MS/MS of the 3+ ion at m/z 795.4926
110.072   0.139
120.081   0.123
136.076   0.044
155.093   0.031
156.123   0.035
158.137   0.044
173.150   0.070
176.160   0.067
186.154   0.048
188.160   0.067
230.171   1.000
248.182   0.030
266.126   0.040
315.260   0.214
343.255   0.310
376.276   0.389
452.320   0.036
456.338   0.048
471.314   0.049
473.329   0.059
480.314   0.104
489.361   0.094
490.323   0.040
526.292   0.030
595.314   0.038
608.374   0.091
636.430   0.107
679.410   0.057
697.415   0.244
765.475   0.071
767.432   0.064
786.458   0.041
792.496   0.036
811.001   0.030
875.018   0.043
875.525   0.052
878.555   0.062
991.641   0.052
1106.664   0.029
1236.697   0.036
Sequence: (tmt)-IHQALK(tmt)EDILEFIK(tmt) (prob. 99%)
Modifications: a TMT 6/10/11-plex tag on the N-terminus, a TMT 6/10/11-plex tag on K6 and a TMT 6/10/11-plex tag on K14; Elemental formula: C103[13C]12H189N22[15N]3O28; Mass error: +4.7 ppm; Intensity explained: 79%; Species: Mus musculus; Order not shown by the fragments: K6-E7
Peak identities: 376.276: y1, 489.361: y2, 636.430: y3, 765.475: y4, 878.555: y5, 991.641: y6, 1106.664: y7, 343.255: b1, 480.314: b2, 608.374: b3, 679.410: b4, 792.496: b5, 697.415: b8++, 875.018: b11++, 315.260: a1, 452.320: a2, 266.126: int. HQ, 110.072: H immonium, 120.081: F immonium, 230.171: tag ion, 875.525: b11++ M+1

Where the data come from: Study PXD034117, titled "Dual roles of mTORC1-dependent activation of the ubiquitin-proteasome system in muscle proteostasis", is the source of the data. This sample is of Mus musculus origin. The sample: material: skeletal muscle. Peptides were generated by digestion with trypsin. The instrument was Q Exactive HF.